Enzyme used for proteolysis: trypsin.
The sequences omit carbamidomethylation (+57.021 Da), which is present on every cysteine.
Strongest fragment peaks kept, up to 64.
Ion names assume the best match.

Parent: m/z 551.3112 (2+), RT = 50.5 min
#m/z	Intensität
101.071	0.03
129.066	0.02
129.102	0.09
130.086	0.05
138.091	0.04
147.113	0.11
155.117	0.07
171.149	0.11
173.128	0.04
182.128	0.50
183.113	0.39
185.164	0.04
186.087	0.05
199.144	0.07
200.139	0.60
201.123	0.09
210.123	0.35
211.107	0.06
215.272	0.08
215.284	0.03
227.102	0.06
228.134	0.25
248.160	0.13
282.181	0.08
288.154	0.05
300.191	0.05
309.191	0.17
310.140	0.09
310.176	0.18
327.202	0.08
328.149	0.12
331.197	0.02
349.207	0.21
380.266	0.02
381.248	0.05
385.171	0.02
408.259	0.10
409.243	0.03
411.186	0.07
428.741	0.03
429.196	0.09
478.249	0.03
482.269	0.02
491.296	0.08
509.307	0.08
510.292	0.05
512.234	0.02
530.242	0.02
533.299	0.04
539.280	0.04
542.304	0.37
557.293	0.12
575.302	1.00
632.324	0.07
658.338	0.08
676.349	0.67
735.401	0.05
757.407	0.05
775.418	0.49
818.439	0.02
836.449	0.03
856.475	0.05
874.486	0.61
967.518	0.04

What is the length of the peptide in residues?
Residues: 10.

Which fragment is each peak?
147.113,y1 +K
248.160,y2 +T
349.207,y3 +T
478.249,y4 +E
575.302,y5 +P
288.154,y5++
676.349,y6 +T
775.418,y7 +V
874.486,y8 +V
228.134,b2 +QV
327.202,b3 +V
129.102,y1-H2O
130.086,y1-NH3
331.197,y3-H2O
557.293,y5-H2O
658.338,y6-H2O
757.407,y7-H2O
856.475,y8-H2O
428.741,y8-H2O++
210.123,b2-H2O
211.107,b2-NH3
309.191,b3-H2O
310.176,b3-NH3
408.259,b4-H2O
409.243,b4-NH3
509.307,b5-H2O
510.292,b5-NH3
735.401,b7-H2O
836.449,b8-H2O
101.071,a1
200.139,a2
542.304,parent-H2O++
171.149,int VV-CO
173.128,int VT-CO
183.113,int VT-H2O
199.144,int VV
201.123,int VT
227.102,int PE
282.181,int VVT-H2O
300.191,int VVT
310.140,int TPE-H2O
328.149,int TPE
429.196,int TPET

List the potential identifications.
QVVVTPETTK (0.99)

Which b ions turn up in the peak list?
b2 and b3.

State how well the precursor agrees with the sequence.
Calculated m/z 551.3111 implies an error of +0.1 ppm.

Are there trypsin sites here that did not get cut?
None were missed.

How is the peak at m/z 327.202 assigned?
It is b3 at m/z 327.202: the first 3 residues (QVV), charge 1+.